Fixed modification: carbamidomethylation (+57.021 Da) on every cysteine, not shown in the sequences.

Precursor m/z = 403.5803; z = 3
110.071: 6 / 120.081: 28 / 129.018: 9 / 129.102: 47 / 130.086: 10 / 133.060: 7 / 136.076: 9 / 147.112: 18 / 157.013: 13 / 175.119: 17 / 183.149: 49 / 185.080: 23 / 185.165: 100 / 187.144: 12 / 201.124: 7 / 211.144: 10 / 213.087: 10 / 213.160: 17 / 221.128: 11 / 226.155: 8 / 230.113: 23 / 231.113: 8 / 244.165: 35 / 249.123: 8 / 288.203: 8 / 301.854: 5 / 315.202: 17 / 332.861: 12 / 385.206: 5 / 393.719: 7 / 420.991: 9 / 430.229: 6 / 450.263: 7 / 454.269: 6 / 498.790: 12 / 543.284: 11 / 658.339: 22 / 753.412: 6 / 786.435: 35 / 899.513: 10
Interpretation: LVPLKDLDAPK - 0.99
Molecular formula: C56H97N13O16 | Precursor error: +1.2 ppm | Share of listed intensity explained: 64% | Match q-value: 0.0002 | Observed mass: 1207.719 Da | Residues the ladder does not order: L1-V2, D6-L7
Identified fragments: 129.102 = y(1)-H2O; 130.086 = y(1)-NH3; 147.112 = y(1); 183.149 = PL-CO internal; 185.165 = a(2); 211.144 = PL internal; 213.160 = b(2); 226.155 = y(2)-H2O; 244.165 = y(2); 315.202 = y(3); 332.861 = y(9)^3; 385.206 = y(7)-NH3^2; 393.719 = y(7)^2; 430.229 = y(4); 450.263 = y(8)^2; 498.790 = y(9)^2; 658.339 = y(6); 786.435 = y(7); 899.513 = y(8)

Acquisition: The protein sample was treated with trypsin for digestion. Fragmentation was carried out by HCD, with Q Exactive as the instrument.